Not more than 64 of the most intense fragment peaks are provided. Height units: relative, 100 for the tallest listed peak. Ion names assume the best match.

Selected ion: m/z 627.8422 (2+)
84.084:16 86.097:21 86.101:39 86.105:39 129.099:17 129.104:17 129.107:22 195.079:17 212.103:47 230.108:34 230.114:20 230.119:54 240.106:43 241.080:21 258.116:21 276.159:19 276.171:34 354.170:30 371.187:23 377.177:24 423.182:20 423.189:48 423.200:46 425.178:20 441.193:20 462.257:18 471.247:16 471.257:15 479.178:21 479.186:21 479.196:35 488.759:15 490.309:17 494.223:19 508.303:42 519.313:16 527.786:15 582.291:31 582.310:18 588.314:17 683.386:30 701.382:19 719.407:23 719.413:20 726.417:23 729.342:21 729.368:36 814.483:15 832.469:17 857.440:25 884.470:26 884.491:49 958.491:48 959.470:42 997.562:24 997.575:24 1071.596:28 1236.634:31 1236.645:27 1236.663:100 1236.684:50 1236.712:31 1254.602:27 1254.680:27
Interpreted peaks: 508.30 is y4+; 726.42 is y6+ +AF; 884.49 is y8+ +SA; 997.58 is y9+ +I; 371.19 is b3+ +QEI; 488.76 is b9++; 490.31 is y4-H2O+; 241.08 is b2-NH3+; 354.17 is b3-NH3+; 441.19 is b4-NH3+; 582.29 is b6-H2O+; 729.37 is b7-H2O+; 857.44 is b8-H2O+; 958.49 is b9-H2O+; 959.47 is b9-NH3+; 1071.60 is b10-H2O+; 230.11 is a2+; 1254.68 is prec+; 377.18 is internal-SAAF; 86.10 is immonium L/I
First choice: QEISAAFKTLF (0.99)
Calculated monoisotopic mass: 1253.6656 Da; Mass error: +3.4 ppm; Explained intensity: 32%; Bond coverage: 5 of 10; Protein match: Annexin A5 (ANXA5, P08758); Protein positions: 51-61; Protein's organism: Homo sapiens; Order not fixed by the main ion series: Q1-E2, S4-A5, A6-F7, K8-T9, L10-F11

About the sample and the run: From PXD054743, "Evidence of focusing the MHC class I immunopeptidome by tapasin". Sample: Homo sapiens. The sample: strain: LCL 721.220; material: B-lymphoblast cell line; genotype: HLA-B*44:05 W147A mutant with tapasin; extract: MHC class I immunoaffinity purified peptides, acid eluted; fraction: 4. Data were acquired on peptides that had not been treated with a protease. The peptides were measured on TripleTOF 5600.